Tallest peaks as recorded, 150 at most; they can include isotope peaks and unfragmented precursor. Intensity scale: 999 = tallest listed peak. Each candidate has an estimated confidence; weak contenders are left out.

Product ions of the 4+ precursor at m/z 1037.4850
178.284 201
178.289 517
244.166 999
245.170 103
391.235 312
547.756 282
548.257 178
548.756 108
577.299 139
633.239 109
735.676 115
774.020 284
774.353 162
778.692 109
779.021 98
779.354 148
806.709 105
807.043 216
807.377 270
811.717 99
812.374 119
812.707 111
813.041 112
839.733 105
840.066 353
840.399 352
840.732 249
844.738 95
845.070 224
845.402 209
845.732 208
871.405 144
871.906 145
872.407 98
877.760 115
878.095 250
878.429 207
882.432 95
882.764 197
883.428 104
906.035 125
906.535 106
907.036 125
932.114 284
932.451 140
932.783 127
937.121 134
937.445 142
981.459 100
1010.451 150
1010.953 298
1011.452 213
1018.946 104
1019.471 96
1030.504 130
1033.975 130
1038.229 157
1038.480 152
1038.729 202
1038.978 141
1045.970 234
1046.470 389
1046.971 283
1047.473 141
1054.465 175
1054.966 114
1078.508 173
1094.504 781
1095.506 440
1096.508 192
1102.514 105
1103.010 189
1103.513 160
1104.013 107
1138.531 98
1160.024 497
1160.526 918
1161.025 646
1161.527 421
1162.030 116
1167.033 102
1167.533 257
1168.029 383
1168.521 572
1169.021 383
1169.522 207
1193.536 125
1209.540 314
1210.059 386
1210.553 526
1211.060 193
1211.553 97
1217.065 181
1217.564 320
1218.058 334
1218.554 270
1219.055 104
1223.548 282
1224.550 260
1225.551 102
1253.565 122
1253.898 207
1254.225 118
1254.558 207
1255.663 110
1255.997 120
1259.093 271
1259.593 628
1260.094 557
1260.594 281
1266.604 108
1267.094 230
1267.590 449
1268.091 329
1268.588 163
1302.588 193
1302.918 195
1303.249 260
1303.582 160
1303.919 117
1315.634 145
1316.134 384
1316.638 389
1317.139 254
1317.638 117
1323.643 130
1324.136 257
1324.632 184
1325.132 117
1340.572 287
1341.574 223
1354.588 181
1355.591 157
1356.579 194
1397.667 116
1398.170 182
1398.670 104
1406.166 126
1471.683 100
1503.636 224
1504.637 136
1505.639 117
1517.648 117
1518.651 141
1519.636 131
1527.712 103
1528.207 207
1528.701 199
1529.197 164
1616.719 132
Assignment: unknown
Measured neutral mass: 4145.911 Da

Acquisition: Origin (species): Escherichia coli. Conditions of this sample: fraction: peptide SEC fraction 5. Digestion was done with trypsin. Instrument: Orbitrap Fusion Lumos, HCD.